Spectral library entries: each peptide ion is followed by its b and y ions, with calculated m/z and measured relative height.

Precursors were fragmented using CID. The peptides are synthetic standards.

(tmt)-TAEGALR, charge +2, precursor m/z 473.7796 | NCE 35
(659.356,1.00) = b5
(416.262,0.84) = y4
(531.298,0.67) = b3
(772.440,0.64) = b6
(175.119,0.44) = y1
(359.240,0.27) = y3
(616.341,0.25) = y6
(588.319,0.24) = b4
(331.218,0.20) = b1
(402.255,0.19) = b2
(545.304,0.10) = y5
(288.203,0.06) = y2
(273.156,0.02) = y5(2+)
(308.674,0.01) = y6(2+)

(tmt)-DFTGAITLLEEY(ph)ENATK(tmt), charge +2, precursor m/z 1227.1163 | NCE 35
(1163.518,1.00) = y7
(1161.672,0.76) = b9
(1619.777,0.64) = y11
(721.372,0.55) = b5
(935.504,0.55) = b7
(834.456,0.52) = b6
(1048.588,0.46) = b8
(1405.645,0.46) = y9
(376.276,0.43) = y1
(1034.476,0.37) = y6
(1419.757,0.34) = b11
(1290.714,0.33) = b10
(1055.021,0.26) = y16(2+)
(1518.729,0.26) = y10
(1732.861,0.25) = y12
(492.266,0.21) = b2
(981.487,0.21) = y15(2+)
(662.403,0.20) = y4
(791.446,0.19) = y5
(593.313,0.18) = b3
(1791.829,0.18) = b13
(548.361,0.12) = y3
(1961.967,0.12) = y15
(703.326,0.11) = y9(2+)
(1292.561,0.11) = y8
(1662.786,0.11) = b12
(650.335,0.10) = b4
(866.934,0.10) = y12(2+)
(902.453,0.10) = y13(2+)
(477.323,0.09) = y2
(759.868,0.09) = y10(2+)
(1803.898,0.08) = y13
(1860.919,0.08) = y14
(1976.909,0.08) = b15
(810.392,0.05) = y11(2+)
(1905.872,0.05) = b14
(930.963,0.03) = y14(2+)
(345.197,0.02) = b1

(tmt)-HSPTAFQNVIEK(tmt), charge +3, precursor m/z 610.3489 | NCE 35
(556.788,1.00) = b8(2+)
(618.402,0.63) = y3
(505.318,0.48) = y2
(662.864,0.41) = b10(2+)
(499.766,0.25) = b7(2+)
(727.385,0.24) = b11(2+)
(376.276,0.20) = y1
(717.471,0.11) = y4
(723.399,0.08) = b5
(831.514,0.08) = y5
(870.467,0.08) = b6
(589.343,0.06) = y8(2+)
(435.737,0.04) = b6(2+)
(454.261,0.04) = b2
(998.526,0.04) = b7
(362.203,0.03) = b5(2+)
(367.229,0.03) = b1
(652.362,0.03) = b4
(480.290,0.02) = y6(2+)
(553.824,0.02) = y7(2+)
(416.260,0.01) = y5(2+)

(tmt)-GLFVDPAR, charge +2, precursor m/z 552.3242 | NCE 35
(761.440,1.00) = b5
(343.209,0.74) = y3
(175.119,0.05) = y1
(229.622,0.02) = y4(2+)
(929.529,0.02) = b7
(400.276,0.01) = b2
(646.413,0.01) = b4

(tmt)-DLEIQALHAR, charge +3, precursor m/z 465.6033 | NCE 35
(587.324,1.00) = b3
(567.336,0.71) = y5
(383.215,0.44) = y3
(496.299,0.38) = y4
(700.408,0.34) = b4
(695.395,0.22) = y6
(404.743,0.14) = y7(2+)
(246.156,0.11) = y2
(575.327,0.11) = b8(2+)
(284.172,0.09) = y5(2+)
(899.504,0.09) = b6
(458.281,0.08) = b2
(192.111,0.07) = y3(2+)
(348.201,0.07) = y6(2+)
(828.466,0.07) = b5
(248.653,0.06) = y4(2+)
(175.119,0.04) = y1
(610.845,0.04) = b9(2+)
(1012.588,0.04) = b7
(345.197,0.02) = b1
(525.806,0.01) = y9(2+)
(808.479,0.01) = y7

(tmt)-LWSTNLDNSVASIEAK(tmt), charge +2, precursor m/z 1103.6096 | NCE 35
(1059.567,1.00) = b7
(1147.652,0.86) = y9
(847.509,0.52) = y6
(776.472,0.36) = y5
(1262.679,0.36) = y10
(831.456,0.31) = b5
(576.355,0.28) = y3
(447.313,0.27) = y2
(1430.748,0.25) = b11
(944.540,0.24) = b6
(1677.886,0.23) = y14
(529.334,0.20) = b2
(1359.711,0.20) = b10
(1759.906,0.20) = b14
(1863.965,0.20) = y15
(1033.609,0.17) = y8
(1173.610,0.17) = b8
(1260.642,0.17) = b9
(1489.806,0.16) = y12
(689.440,0.15) = y4
(1375.763,0.15) = y11
(376.276,0.14) = y1
(616.366,0.14) = b3
(946.577,0.14) = y7
(1590.854,0.12) = y13
(343.254,0.11) = b1
(717.413,0.10) = b4
(1830.943,0.10) = b15
(1517.780,0.09) = b12
(1630.864,0.07) = b13
(688.385,0.02) = y11(2+)

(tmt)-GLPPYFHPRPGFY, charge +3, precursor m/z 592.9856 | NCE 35
(736.378,1.00) = y6
(521.290,0.59) = b7(2+)
(904.513,0.45) = b6
(757.445,0.28) = b5
(437.222,0.26) = y7(2+)
(400.276,0.20) = b2
(873.437,0.15) = y7
(647.867,0.14) = b9(2+)
(510.756,0.10) = y8(2+)
(798.438,0.10) = b12(2+)
(483.224,0.08) = y4
(1020.505,0.05) = y8
(497.328,0.04) = b3
(329.150,0.03) = y2
(569.816,0.03) = b8(2+)
(639.325,0.03) = y5
(689.341,0.03) = y11(2+)
(287.192,0.02) = b1
(724.904,0.02) = b11(2+)
(368.692,0.01) = y6(2+)
(745.883,0.01) = y12(2+)
(1183.568,0.01) = y9

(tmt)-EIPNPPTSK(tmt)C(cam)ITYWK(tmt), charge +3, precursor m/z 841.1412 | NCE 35
(920.016,1.00) = y11(2+)
(1025.563,0.99) = y13(2+)
(472.297,0.64) = b2
(359.213,0.55) = b1
(683.393,0.41) = b4
(826.466,0.24) = y4
(562.355,0.17) = y2
(791.937,0.17) = b10(2+)
(376.276,0.16) = y1
(725.418,0.15) = y3
(980.534,0.15) = b13(2+)
(711.922,0.14) = b9(2+)
(899.003,0.13) = b12(2+)
(1082.105,0.13) = y14(2+)
(728.923,0.11) = y7(2+)
(871.489,0.11) = y10(2+)
(1073.574,0.11) = b14(2+)
(772.439,0.10) = y8(2+)
(822.963,0.09) = y9(2+)
(848.479,0.09) = b11(2+)
(939.550,0.09) = y5
(977.037,0.09) = y12(2+)
(1099.581,0.09) = y6
(569.350,0.03) = b3
(780.445,0.03) = b5
(978.546,0.03) = b7
(877.498,0.02) = b6
(1065.578,0.02) = b8
(1543.871,0.02) = y8
(1741.971,0.02) = y10
(1839.024,0.02) = y11
(1456.839,0.01) = y7
(1644.918,0.01) = y9

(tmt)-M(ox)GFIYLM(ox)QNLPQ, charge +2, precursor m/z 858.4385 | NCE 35
(1472.748,1.00) = b10
(694.380,0.37) = b4
(970.527,0.13) = b6
(244.129,0.11) = y2
(1117.562,0.10) = b7
(746.350,0.08) = y6
(1022.498,0.08) = y8
(599.315,0.05) = y5
(1359.664,0.05) = b9
(357.213,0.03) = y3
(581.295,0.03) = b3
(1245.621,0.03) = b8

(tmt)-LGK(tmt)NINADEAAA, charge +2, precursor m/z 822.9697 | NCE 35
(642.887,1.00) = b8(2+)
(742.927,0.61) = b10(2+)
(707.409,0.53) = b9(2+)
(778.446,0.52) = b11(2+)
(549.855,0.12) = b6(2+)
(585.374,0.06) = b7(2+)
(757.534,0.04) = b3
(343.254,0.03) = b1
(888.406,0.03) = y9
(984.661,0.03) = b5
(1302.685,0.03) = y11
(871.577,0.02) = b4
(1098.703,0.02) = b6
(547.236,0.01) = y6
(651.846,0.01) = y11(2+)
(661.279,0.01) = y7
(774.363,0.01) = y8
(1169.741,0.01) = b7

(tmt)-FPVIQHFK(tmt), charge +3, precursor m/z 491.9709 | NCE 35
(523.344,1.00) = y2
(330.705,0.58) = y3(2+)
(814.502,0.57) = b5
(660.403,0.56) = y3
(476.284,0.53) = b6(2+)
(573.360,0.49) = b3
(376.276,0.48) = y1
(686.444,0.39) = b4
(549.337,0.20) = y7(2+)
(377.239,0.17) = b1
(451.276,0.05) = y5(2+)
(788.462,0.03) = y4
(474.291,0.02) = b2

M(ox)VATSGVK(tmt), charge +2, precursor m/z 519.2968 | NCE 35
(376.276,1.00) = y1
(720.445,0.55) = y5
(532.366,0.52) = y3
(791.482,0.49) = y6
(619.398,0.47) = y4
(475.344,0.46) = y2
(318.148,0.40) = b3
(662.318,0.37) = b7
(419.196,0.36) = b4
(247.111,0.27) = b2
(506.228,0.18) = b5
(563.249,0.12) = b6
(396.245,0.08) = y6(2+)
(445.779,0.06) = y7(2+)
(890.551,0.04) = y7
(360.726,0.02) = y5(2+)

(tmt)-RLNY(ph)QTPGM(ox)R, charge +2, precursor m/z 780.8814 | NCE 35
(476.229,1.00) = y4
(1085.534,0.75) = b6
(1175.491,0.68) = y9
(386.271,0.60) = b1
(984.487,0.33) = b5
(693.826,0.27) = b9(2+)
(1062.407,0.25) = y8
(1386.644,0.25) = b9
(588.249,0.21) = y9(2+)
(499.355,0.19) = b2
(577.276,0.18) = y5
(613.398,0.18) = b3
(705.335,0.12) = y6
(948.365,0.12) = y7
(1239.608,0.12) = b8
(856.428,0.10) = b4
(620.308,0.09) = b8(2+)
(543.271,0.06) = b6(2+)
(591.797,0.04) = b7(2+)
(322.154,0.03) = y2
(379.176,0.03) = y3
(474.686,0.03) = y7(2+)
(1182.587,0.03) = b7
(531.707,0.02) = y8(2+)
(353.171,0.01) = y6(2+)

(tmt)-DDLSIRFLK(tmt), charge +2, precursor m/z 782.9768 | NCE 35
(610.882,1.00) = y8(2+)
(553.368,0.65) = y7(2+)
(773.424,0.38) = b5
(1105.729,0.17) = y7
(460.224,0.15) = b2
(376.276,0.10) = y1
(636.428,0.10) = y3
(1220.756,0.08) = y8
(345.197,0.07) = b1
(660.340,0.07) = b4
(1189.678,0.06) = b8
(489.360,0.04) = y2
(573.308,0.04) = b3
(929.525,0.04) = b6
(992.645,0.03) = y6
(453.310,0.02) = y5(2+)
(496.826,0.02) = y6(2+)
(538.801,0.02) = b7(2+)
(595.343,0.02) = b8(2+)
(792.529,0.02) = y4
(905.613,0.02) = y5
(1076.594,0.02) = b7
(465.266,0.01) = b6(2+)